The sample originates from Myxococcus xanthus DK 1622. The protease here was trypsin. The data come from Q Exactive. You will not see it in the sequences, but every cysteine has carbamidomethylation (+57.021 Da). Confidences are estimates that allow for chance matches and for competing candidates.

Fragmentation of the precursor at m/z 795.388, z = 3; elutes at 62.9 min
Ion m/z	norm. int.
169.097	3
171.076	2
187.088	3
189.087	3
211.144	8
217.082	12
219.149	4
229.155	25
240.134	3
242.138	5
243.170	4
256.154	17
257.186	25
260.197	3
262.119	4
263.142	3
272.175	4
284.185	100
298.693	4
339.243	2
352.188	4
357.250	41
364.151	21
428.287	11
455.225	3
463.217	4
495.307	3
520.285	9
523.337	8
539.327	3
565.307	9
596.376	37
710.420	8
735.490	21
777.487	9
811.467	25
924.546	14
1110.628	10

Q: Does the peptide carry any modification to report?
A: No, there is none to report.

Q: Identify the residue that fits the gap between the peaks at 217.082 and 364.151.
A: The match is phenylalanine (F): gap 147.069, residue mass 147.068.

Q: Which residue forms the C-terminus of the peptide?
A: Lysine, symbol K.

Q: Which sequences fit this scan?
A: TDFVFNANDSYWLTNPAAPLK
P(correct): 99%

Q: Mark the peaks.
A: {"260.197": "y2", "357.250": "y3", "428.287": "y4", "596.376": "y6", "298.693": "y6++", "710.420": "y7", "811.467": "y8", "924.546": "y9", "1110.628": "y10", "217.082": "b2", "364.151": "b3", "463.217": "b4", "243.170": "y2-NH3", "189.087": "a2", "169.097": "int PA", "211.144": "int PL", "240.134": "int PAA", "262.119": "int FN"}

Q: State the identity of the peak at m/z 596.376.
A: At m/z 596.376: y6, corresponding to the last 6 residues (PAAPLK), charge 1+.

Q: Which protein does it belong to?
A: Penicillin acylase family protein (MXAN_2906, Q1D8A6), residues 494 to 514.

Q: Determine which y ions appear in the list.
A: y2, y3, y4, y6, y7, y8, y9 and y10.